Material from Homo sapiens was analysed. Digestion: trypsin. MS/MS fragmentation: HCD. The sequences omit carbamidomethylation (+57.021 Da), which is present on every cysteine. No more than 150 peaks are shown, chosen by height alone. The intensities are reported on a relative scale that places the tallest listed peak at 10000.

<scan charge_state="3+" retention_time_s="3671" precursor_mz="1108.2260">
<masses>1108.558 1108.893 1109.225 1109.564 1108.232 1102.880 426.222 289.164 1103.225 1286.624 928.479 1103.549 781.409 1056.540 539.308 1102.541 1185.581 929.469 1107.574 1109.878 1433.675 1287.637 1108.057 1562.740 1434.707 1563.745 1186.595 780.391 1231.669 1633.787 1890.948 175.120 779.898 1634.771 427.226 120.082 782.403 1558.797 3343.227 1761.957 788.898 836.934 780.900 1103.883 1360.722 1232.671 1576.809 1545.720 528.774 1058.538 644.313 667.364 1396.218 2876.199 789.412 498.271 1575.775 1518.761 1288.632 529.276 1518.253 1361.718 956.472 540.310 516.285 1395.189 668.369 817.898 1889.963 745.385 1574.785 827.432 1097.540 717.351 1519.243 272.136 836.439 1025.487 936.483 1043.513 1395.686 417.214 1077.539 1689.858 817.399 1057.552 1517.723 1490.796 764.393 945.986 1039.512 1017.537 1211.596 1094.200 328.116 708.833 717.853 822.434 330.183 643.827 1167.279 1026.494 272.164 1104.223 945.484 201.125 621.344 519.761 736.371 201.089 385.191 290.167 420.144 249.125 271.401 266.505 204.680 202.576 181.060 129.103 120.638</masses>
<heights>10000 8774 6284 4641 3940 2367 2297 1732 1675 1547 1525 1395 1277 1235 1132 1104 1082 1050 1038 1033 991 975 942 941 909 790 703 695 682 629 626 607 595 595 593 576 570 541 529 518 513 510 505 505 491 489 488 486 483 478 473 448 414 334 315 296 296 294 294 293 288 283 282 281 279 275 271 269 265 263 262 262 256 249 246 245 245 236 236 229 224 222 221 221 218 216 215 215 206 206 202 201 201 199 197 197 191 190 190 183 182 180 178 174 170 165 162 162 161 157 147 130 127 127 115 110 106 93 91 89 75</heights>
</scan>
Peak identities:
- 120.082: immonium F
- 175.120: y1
- 201.089: AE internal
- 201.125: SL internal
- 249.125: FT internal
- 272.136: y2-NH3
- 272.164: SLA internal
- 289.164: y2
- 290.167: y2 M+1
- 330.183: b3-H2O
- 417.214: b4-H2O
- 426.222: y3
- 427.226: y3 M+1
- 516.285: b5-H2O
- 528.774: y8++
- 529.276: y8++ M+1
- 539.308: y4
- 540.310: y4 M+1
- 643.827: y10++
- 667.364: y5
- 668.369: y5 M+1
- 708.833: y11-NH3++
- 717.351: y11++
- 717.853: y11++ M+1
- 736.371: b13-H2O++
- 745.385: b13++
- 764.393: y6-NH3
- 779.898: b14-H2O++
- 780.391: b14-NH3++
- 781.409: y6
- 788.898: b14++
- 817.399: y13++
- 817.898: y13++ M+1
- 836.439: b15-H2O++
- 836.934: b15-NH3++
- 928.479: y7
- 936.483: b17-H2O++
- 945.484: b17++
- 945.986: b17++ M+1
- 1017.537: b9
- 1039.512: y8-NH3
- 1056.540: y8
- 1057.552: y8 M+1
- 1102.541: precursor-NH3+++
- 1102.880: precursor-NH3+++ M+1
- 1185.581: y9
- 1231.669: b11
- 1232.671: b11 M+1
- 1286.624: y10
- 1287.637: y10 M+1
- 1288.632: y10 M+2
- 1360.722: b12
- 1361.718: b12 M+1
- 1395.189: y23++
- 1395.686: y23++ M+1
- 1545.720: y12-NH3
- 1558.797: b14-H2O
- 1562.740: y12
- 1563.745: y12 M+1
- 1574.785: b27++
- 1576.809: b14
- 1633.787: y13
- 1689.858: b15
- 1889.963: b17
Proposed peptide: FSLSVPRTETIEESLAEFTEQFNQLHNR, secure
Calculated mass: 3321.6266 Da
Precursor mass error: +8.9 ppm
Share of listed intensity explained: 39%
Bonds covered: 19 of 27
Protein: Cyclin-dependent kinase 18 (CDK18, Q07002)
Protein positions: 13-40
Protein's organism: Homo sapiens
Neutral mass: 3321.656 Da
Order taken from the database: F1-V5, P6-E9, T10-I11